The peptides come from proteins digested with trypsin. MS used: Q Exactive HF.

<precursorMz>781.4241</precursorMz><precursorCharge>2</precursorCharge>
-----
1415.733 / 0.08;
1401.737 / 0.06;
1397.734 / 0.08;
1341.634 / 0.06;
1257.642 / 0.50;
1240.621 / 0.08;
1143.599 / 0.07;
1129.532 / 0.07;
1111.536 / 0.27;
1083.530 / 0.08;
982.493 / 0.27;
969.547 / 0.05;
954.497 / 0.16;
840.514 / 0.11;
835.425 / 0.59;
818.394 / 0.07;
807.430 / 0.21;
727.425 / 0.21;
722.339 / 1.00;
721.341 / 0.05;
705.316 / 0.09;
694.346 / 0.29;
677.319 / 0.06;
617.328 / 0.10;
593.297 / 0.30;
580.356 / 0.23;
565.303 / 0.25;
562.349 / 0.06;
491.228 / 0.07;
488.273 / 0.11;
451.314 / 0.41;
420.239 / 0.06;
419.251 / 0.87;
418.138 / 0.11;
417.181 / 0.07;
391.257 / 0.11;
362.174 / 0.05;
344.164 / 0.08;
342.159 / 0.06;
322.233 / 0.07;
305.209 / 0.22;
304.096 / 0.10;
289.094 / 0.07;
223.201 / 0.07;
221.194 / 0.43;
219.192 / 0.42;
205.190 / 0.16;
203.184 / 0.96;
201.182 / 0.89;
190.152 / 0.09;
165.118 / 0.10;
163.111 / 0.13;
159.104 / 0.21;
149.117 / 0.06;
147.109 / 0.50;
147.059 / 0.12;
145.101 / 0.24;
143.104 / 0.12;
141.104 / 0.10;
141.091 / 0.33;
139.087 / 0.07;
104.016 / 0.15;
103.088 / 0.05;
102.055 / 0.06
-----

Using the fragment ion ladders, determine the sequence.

The precursor at m/z 781.4241, charge 2+, has a neutral mass of 1560.834 Da.

y ladder, read from the C-terminal end, beginning with water plus a proton (19.018):
y1 451.314: +432.296 = K(+304.21)
y2 580.356: +129.042 = E
y3 727.425: +147.069 = F
y4 840.514: +113.089 = L/I
y5 969.547: +129.033 = E
y(n) 1143.599: +174.052 = tentatively S + S
From: last y ion; to: whole peptide (MH+); difference: 418.24 = N with the terminal +304.21

b ladder from the N-terminus, baseline proton = 1.007:
b1 419.251: +418.244 = N with the terminal +304.21
b(n) 593.297: +174.046 = tentatively S + S
b(n) 722.339: +129.042 = E
b(n) 835.425: +113.086 = L/I
b(n) 982.493: +147.068 = F
b(n) 1111.536: +129.043 = E
Interval from the last b ion to the full peptide (MH+ less H2O): 432.29 = K(+304.21)

These steps get as far as [iTRAQ8plex]-N[174.046 Da]ELFEK[iTRAQ8plex], leaving the gaps open. L = Leu or Ile.

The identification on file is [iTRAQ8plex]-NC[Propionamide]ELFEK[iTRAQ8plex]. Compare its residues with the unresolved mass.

C[Propionamide] weighs 174.046, for the gap of 174.046.
Total: 1560.843 Da calculated, 1560.834 Da from the precursor.

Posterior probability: 0.90
Peak assignments:
Imm-E: 102.055
tag ion: 305.209
a1: 391.257
int. C[Propionamide]EL: 417.181
b1: 419.251
y1: 451.314
y2-H2O: 562.349
a2: 565.303
y2: 580.356
b2: 593.297
a3: 694.346
b3-NH3: 705.316
b3: 722.339
y3: 727.425
a4: 807.430
b4-NH3: 818.394
b4: 835.425
y4: 840.514
a5: 954.497
y5: 969.547
b5: 982.493
b6: 1111.536
y6: 1143.599